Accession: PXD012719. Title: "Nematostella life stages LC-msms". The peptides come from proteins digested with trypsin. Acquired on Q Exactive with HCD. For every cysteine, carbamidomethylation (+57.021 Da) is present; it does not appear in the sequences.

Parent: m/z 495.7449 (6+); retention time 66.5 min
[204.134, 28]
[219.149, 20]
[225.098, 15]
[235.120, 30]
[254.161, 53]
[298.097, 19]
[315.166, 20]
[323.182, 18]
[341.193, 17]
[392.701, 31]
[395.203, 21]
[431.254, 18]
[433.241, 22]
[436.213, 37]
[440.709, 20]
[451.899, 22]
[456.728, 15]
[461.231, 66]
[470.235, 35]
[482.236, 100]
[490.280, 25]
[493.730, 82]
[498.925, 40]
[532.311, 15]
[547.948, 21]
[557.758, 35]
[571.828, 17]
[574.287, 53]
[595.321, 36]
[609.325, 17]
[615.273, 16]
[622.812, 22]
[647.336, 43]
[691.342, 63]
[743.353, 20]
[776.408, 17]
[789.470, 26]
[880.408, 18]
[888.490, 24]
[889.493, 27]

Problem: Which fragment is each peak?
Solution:
  204.134 y2
  225.098 int. SH
  235.120 int. HP
  254.161 b2
  298.097 int. CH
  315.166 y3-NH3
  323.182 b3-H2O
  341.193 b3
  392.701 y7^2+
  433.241 y4
  436.213 y8^2+
  440.709 b7^2+
  461.231 b12^3+
  470.235 b4
  493.730 y9^2+
  498.925 b13^3+
  532.311 y5
  547.948 b14^3+
  557.758 y11^2+
  574.287 b10^2+
  615.273 y12^2+
  622.812 b11^2+
  647.336 y6
  691.342 b12^2+
  743.353 b6
  880.408 b7

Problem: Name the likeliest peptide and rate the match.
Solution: RPSEICHPAVPHLFVDGADSHDVTQGK - secure, 99%

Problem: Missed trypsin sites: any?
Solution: Zero missed sites.

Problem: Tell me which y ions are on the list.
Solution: y2, y4, y5, y6, y7, y8, y9, y11 and y12.